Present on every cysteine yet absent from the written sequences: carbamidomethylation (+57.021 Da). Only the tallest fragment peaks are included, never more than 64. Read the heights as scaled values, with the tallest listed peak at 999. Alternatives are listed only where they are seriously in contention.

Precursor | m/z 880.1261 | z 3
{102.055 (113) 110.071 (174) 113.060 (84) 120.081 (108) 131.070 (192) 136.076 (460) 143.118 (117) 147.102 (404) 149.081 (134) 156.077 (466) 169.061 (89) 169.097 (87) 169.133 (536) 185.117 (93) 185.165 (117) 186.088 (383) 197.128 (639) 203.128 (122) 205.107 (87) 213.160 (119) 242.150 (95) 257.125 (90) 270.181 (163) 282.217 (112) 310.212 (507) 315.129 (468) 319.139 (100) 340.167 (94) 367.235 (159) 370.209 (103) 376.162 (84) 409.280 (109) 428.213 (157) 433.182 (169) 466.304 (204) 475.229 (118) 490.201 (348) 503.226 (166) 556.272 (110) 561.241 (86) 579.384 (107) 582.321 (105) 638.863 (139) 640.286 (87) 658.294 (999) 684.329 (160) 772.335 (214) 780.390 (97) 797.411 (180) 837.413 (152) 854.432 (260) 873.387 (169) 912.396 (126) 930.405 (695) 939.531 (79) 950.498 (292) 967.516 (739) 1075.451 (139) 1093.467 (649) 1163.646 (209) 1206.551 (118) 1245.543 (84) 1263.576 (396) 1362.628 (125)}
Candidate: NAELQQLGIPVIVGIYGTNPAGGGYH
Probability correct: 99%
Modifications: none | Chemical formula: C119H184N32O36 | Calculated mass: 2637.3551 Da | Intensity explained: 85% | Bond coverage: 23 of 25 | Measured neutral mass: 2637.356 Da | Peptide ends: one end was not made by the enzyme | Order not shown by the fragments: N1-A2, P10-V11
Annotation:
156.077	y1
319.139	y2
376.162	y3
433.182	y4
490.201	y5
561.241	y6
658.294	y7
772.335	y8
873.387	y9
930.405	y10
1093.467	y11
1206.551	y12
1263.576	y13
1362.628	y14
186.088	b2
315.129	b3
428.213	b4
556.272	b5
684.329	b6
797.411	b7
854.432	b8
967.516	b9
1163.646	b11
912.396	y10-18
1075.451	y11-18
169.061	b2-17
780.390	b7-17
837.413	b8-17
950.498	b9-17
169.097	internal PA
169.133	internal PV-28
185.165	internal VI-28
197.128	internal PV
213.160	internal VI
242.150	internal LQ
257.125	internal QQ
270.181	internal IVG
310.212	internal IPV
367.235	internal GIPV
370.209	internal LQQ
409.280	internal PVIV
466.304	internal PVIVG
503.226	internal PAGGGY
579.384	internal PVIVGI
102.055	Imm-E
110.071	Imm-H
136.076	Imm-Y

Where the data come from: Digestion: trypsin. The peptide ions were fragmented by HCD; the mass spectrometer was Q Exactive HF.